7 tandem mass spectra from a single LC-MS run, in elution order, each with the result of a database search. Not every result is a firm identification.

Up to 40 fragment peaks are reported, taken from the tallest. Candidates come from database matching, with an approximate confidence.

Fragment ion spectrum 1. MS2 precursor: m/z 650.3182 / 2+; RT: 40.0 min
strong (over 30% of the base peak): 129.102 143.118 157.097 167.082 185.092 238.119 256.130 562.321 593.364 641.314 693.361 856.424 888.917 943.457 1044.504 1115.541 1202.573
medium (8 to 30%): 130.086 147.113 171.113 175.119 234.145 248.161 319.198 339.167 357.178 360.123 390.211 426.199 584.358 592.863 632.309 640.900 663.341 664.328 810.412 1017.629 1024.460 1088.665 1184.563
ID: PSATSYMGSVATK
Reliability: confident, 99%
Peak labels: {"y1-H2O": 129.102, "y1-NH3": 130.086, "int. VA-CO": 143.118, "y1": 147.113, "a2": 157.097, "b2-H2O": 167.082, "int. VA": 171.113, "b2": 185.092, "b3-H2O": 238.119, "y2": 248.161, "b3": 256.130, "y3": 319.198, "b4-H2O": 339.167, "b4": 357.178, "b5-H2O": 426.199, "y6": 562.321, "p-H2O++": 641.314, "y7": 693.361, "y8": 856.424, "y9": 943.457, "y10": 1044.504, "y11": 1115.541, "y12-H2O": 1184.563, "y12": 1202.573}

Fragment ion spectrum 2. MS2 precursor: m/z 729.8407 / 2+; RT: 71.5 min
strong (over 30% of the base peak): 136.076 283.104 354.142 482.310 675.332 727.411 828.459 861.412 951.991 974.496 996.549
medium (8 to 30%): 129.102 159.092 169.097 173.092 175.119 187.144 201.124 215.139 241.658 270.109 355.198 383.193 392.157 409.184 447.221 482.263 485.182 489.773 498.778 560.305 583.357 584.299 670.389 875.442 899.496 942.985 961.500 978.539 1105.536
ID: D(-h2o)GQAMLWDLNEGK
Reliability: fairly confident, 85%
Peak labels: {"y1-H2O": 129.102, "imm W": 159.092, "b3": 283.104, "b4": 354.142, "y4": 447.221, "b5": 485.182, "y5": 560.305, "y6": 675.332, "y7": 861.412, "y8": 974.496, "y9": 1105.536}

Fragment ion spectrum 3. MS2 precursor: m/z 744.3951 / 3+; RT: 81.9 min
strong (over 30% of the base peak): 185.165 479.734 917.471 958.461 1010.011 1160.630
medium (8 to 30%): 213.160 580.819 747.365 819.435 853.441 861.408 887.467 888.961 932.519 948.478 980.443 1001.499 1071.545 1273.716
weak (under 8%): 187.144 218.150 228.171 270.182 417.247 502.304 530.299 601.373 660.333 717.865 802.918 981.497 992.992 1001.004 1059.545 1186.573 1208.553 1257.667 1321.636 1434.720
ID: LVGQGATAVLLDLPNSGGEAQAK, carrying a sodium ion in place of a proton (+21.982 Da) at an undetermined site
Reliability: fairly confident, 90%
Peak labels: {"a2": 185.165, "b2": 213.160, "y2": 218.150, "b3": 270.182, "y4": 417.247, "y10++": 479.734, "y7": 660.333, "y14++": 717.865, "y8": 747.365, "y16++": 802.918, "y17++": 853.441, "y9": 861.408, "y18++": 888.961, "y19++": 917.471, "y10": 958.461, "y20++": 981.497, "y21-H2O++": 1001.004, "y21-NH3++": 1001.499, "y21++": 1010.011, "y22++": 1059.545, "y11": 1071.545, "b12": 1160.630, "y12": 1208.553, "b13": 1273.716, "y13": 1321.636, "y14": 1434.720}

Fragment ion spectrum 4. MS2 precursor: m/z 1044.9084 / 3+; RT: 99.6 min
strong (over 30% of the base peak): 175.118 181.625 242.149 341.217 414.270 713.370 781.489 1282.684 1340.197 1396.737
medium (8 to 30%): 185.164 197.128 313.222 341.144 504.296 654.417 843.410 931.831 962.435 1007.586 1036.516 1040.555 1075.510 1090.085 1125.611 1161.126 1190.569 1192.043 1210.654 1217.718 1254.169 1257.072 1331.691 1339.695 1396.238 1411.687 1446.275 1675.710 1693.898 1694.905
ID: AAVVINGSVAAVGN(deam)TIYYKDETIPPVSLLR with an M+1 precursor
Reliability: leaning, 80%
Peak labels: {"y1": 175.118, "int. PV": 197.128, "b3": 242.149, "a4": 313.222, "b4": 341.217, "y7": 781.489, "y18++": 1040.555, "y19++": 1090.085, "y20++": 1125.611, "y21++": 1161.126, "y22++": 1210.654, "y23++": 1254.169, "y24++": 1282.684, "y25++": 1339.695, "y25++ iso1": 1340.197, "y26++": 1396.238, "y26++ iso1": 1396.737, "y14": 1693.898, "y14 iso1": 1694.905}

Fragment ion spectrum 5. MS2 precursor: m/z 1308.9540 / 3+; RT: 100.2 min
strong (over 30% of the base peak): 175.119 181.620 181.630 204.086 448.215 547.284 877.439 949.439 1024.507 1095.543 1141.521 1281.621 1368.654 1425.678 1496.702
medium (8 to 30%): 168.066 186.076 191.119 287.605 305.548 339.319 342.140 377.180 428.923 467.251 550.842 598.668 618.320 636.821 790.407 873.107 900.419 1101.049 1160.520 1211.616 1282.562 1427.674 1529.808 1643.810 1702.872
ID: AFEASEKWPNLIQEPLDQGNC(cam)AGSWAFSTAAVASDR with an M+1 precursor
Reliability: fairly confident, 85%
Peak labels: {"y1": 175.119, "a2": 191.119, "y3": 377.180, "y4": 448.215, "y5": 547.284, "y6": 618.320, "y8": 790.407, "y9": 877.439, "b8": 949.439, "y10": 1024.507, "y11": 1095.543, "y12": 1281.621, "y13": 1368.654, "y14": 1425.678, "y15": 1496.702, "b14": 1643.810}

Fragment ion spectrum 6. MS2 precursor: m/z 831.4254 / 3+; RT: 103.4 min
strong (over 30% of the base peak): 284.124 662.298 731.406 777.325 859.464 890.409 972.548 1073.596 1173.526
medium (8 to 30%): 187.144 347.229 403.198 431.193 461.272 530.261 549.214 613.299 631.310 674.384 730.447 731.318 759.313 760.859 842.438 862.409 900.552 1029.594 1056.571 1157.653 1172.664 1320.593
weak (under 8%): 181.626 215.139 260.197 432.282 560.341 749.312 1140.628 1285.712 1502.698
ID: PGAC(cam)YIDIPADFVTLQGNVNSIK
Reliability: confident, 99%
Peak labels: {"int. TL-CO": 187.144, "int. TL": 215.139, "y2": 260.197, "int. PAD": 284.124, "y3": 347.229, "int. PADF": 431.193, "y4": 461.272, "int. PADFV": 530.261, "b5": 549.214, "y5": 560.341, "int. PADFVT": 631.310, "b6": 662.298, "y6": 674.384, "y7": 731.406, "b7-H2O": 759.313, "b7": 777.325, "y8-NH3": 842.438, "y8": 859.464, "a8": 862.409, "b8": 890.409, "y9": 972.548, "y10-NH3": 1056.571, "y10": 1073.596, "y11": 1172.664, "b11": 1173.526, "b12": 1320.593, "b14-H2O": 1502.698}

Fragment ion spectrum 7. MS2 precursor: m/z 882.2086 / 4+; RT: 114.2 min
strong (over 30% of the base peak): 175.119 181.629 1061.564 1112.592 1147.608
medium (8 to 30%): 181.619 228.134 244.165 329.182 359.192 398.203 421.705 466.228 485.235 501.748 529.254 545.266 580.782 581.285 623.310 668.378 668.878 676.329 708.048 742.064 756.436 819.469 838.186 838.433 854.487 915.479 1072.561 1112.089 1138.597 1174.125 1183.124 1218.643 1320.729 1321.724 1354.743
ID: ASPSSFVSPSAAAAATPADMAAVLQQVLERPELNK with an M+1 precursor
Reliability: tentative, 60%
Peak labels: {"a3": 228.134, "int. PSAAA": 398.203, "b7": 676.329, "y19+++": 708.048, "y6": 756.436, "y15++": 854.487, "y19++": 1061.564, "y20++": 1112.089, "y20++ iso1": 1112.592, "y21-H2O++": 1138.597, "y21++": 1147.608, "y22-H2O++": 1174.125, "y22++": 1183.124, "y23++": 1218.643}

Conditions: The specimen is from Cricetulus griseus. Sample conditions: strain: CHO-K1GS (non-antibody producing); material: cell pellet; medium: CD FortiCHO with 4 mM L-glutamine; treatment: cycloheximide before harvest; dose: 100 µg/ml for 5 min; time: 96 h (exponential phase). The digest was prepared with trypsin. Instrument: Orbitrap Eclipse (fragmentation by HCD).